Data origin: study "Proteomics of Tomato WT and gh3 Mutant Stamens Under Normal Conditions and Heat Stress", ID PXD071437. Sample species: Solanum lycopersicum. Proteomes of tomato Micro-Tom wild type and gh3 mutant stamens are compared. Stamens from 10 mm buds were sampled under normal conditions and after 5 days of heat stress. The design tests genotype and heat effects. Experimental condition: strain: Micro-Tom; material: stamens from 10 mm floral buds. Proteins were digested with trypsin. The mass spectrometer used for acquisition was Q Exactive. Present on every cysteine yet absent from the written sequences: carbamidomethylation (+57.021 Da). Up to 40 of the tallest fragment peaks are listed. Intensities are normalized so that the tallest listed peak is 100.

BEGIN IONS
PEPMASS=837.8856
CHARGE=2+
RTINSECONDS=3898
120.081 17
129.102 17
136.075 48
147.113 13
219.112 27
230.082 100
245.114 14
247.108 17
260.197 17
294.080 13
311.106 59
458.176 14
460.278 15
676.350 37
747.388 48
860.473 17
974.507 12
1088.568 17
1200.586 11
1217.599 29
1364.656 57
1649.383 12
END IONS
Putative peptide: YM[+15.9949]FENNLASEAELK [secure]
Modifications: oxidation on M2; Elemental formula: C73H111N17O26S; Calculated monoisotopic mass: 1673.7607 Da; Mass error: -2.4 ppm; Bonds covered: 10 of 13; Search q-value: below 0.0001; Measured neutral mass: 1673.757 Da; Order taken from the database: Y1-M2, S9-E10, A11-E12
Annotated peaks:
| m/z | ion |
|---|---|
| 147.11 | y(1) +K |
| 260.20 | y(2) +L |
| 460.28 | y(4) +AE |
| 676.35 | y(6) +SE |
| 747.39 | y(7) +A |
| 860.47 | y(8) +L |
| 974.51 | y(9) +N |
| 1088.57 | y(10) +N |
| 1217.60 | y(11) +E |
| 1364.66 | y(12) +F |
| 311.11 | b(2) +YM[+15.9949] |
| 458.18 | b(3) +F |
| 129.10 | y(1)-H2O |
| 1200.59 | y(11)-NH3 |
| 247.11 | b(2)-CH4SO |
| 120.08 | imm(F) |
| 136.08 | imm(Y) |